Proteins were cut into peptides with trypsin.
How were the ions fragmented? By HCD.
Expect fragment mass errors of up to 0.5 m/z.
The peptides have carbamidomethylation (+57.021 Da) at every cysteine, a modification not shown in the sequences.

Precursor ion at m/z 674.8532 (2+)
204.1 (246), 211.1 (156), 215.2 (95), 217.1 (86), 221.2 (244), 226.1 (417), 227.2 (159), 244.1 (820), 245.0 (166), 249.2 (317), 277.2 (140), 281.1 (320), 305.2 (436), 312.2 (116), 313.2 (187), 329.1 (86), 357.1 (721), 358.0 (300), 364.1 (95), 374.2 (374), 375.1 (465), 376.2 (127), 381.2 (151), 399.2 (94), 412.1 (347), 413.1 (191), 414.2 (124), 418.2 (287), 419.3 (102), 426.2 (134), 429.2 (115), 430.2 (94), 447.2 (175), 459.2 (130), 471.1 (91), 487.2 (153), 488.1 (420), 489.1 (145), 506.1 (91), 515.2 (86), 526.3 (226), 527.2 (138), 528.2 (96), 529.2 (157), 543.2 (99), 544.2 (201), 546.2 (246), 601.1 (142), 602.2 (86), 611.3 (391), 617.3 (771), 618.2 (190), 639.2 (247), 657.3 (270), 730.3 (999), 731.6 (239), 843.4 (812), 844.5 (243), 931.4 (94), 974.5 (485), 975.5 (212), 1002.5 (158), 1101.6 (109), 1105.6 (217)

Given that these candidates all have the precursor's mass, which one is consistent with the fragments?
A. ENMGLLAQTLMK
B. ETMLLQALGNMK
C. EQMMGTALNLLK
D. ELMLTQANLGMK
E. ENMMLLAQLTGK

Option E, ENMMLLAQLTGK. Count of matched b and y ions: 6 for A, 1 for B, 2 for C, 5 for D and 14 for E.

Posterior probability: 99%
Peak assignments:
204.1 → y2
244.1 → b2
305.2 → y3
357.1 → b3-H2O
375.1 → b3
376.2 → b3 isotope
418.2 → y4
419.3 → y4 isotope
488.1 → b4-H2O
506.1 → b4
529.2 → y5-NH3
546.2 → y5
601.1 → b5-H2O
617.3 → y6
618.2 → y6 isotope
730.3 → y7
843.4 → y8
844.5 → y8 isotope
931.4 → b8
974.5 → y9
975.5 → y9 isotope
1105.6 → y10